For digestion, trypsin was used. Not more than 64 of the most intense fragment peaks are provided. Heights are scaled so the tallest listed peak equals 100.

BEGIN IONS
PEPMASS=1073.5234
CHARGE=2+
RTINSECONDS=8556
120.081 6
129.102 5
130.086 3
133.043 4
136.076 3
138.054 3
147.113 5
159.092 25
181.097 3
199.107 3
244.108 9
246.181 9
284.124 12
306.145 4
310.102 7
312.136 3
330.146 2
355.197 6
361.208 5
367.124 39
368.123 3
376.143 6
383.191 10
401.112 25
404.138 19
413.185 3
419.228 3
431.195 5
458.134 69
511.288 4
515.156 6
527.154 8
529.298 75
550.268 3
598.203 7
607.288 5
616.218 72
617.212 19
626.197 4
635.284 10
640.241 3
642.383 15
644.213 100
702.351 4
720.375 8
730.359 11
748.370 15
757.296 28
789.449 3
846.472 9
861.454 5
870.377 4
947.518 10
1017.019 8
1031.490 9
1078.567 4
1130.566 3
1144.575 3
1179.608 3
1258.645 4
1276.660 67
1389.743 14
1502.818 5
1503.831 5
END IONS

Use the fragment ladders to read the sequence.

The uncharged mass of the precursor at m/z 1073.5234 (2+) is 2145.032 Da.

y ladder (C-terminus first), start = water + proton (19.018):
y1 147.113: +128.095 = K
y2 246.181: +99.068 = V
y3 361.208: +115.027 = D
y5 529.298: +168.090 = a gap consistent with A + P
y6 642.383: +113.085 = L/I
y7 789.449: +147.066 = F
y8 846.472: +57.023 = G
y9 947.518: +101.046 = T
y10 1078.567: +131.049 = M
y11 1179.608: +101.041 = T
y12 1276.660: +97.052 = P
y13 1389.743: +113.083 = L/I
y14 1502.818: +113.075 = L/I
Difference between MH+ and the last y ion: 643.22 = a gap, not read here

The b ions, taken from the N-terminus, build up from a proton (1.007):
b(n) 401.112: +400.105 = a gap, not read here
b(n) 458.134: +57.022 = G
b(n) 644.213: +186.079 = W
b(n) 757.296: +113.083 = L/I
b(n) 870.377: +113.081 = L/I

Result: [400.105]GWLLPTMTGFL[168.090]DVK, incomplete where a mass is shown. L is written for L/I.

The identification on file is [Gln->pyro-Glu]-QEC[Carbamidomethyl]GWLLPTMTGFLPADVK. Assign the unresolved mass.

[Gln->pyro-Glu]-QEC[Carbamidomethyl] weighs 400.105, for the gap of 400.105.
PA weighs 168.090, for the gap of 168.090.
The peptide's calculated mass is 2145.027 Da.

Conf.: 99%
Fragment ions:
m/z 120.081: imm(F)
m/z 129.102: y1-H2O
m/z 130.086: y1-NH3
m/z 133.043: imm(C(cam))
m/z 147.113: y1
m/z 159.092: imm(W)
m/z 181.097: int. PT-H2O
m/z 199.107: int. PT
m/z 244.108: int. GW
m/z 246.181: y2
m/z 284.124: int. PAD
m/z 306.145: int. TGF
m/z 312.136: int. PTM-H2O
m/z 330.146: int. PTM
m/z 361.208: y3
m/z 383.191: int. PADV
m/z 401.112: b3
m/z 404.138: int. C[Carbamidomethyl]GW
m/z 419.228: int. TGFL
m/z 431.195: int. PTMT
m/z 458.134: b4
m/z 511.288: y5-H2O
m/z 529.298: y5
m/z 616.218: a5
m/z 626.197: b5-H2O
m/z 635.284: int. PTMTGF
m/z 642.383: y6
m/z 644.213: b5
m/z 757.296: b6
m/z 789.449: y7
m/z 846.472: y8
m/z 870.377: b7
m/z 947.518: y9
m/z 1078.567: y10
m/z 1179.608: y11
m/z 1258.645: y12-H2O
m/z 1276.660: y12
m/z 1389.743: y13
m/z 1502.818: y14
m/z 1503.831: y14 iso1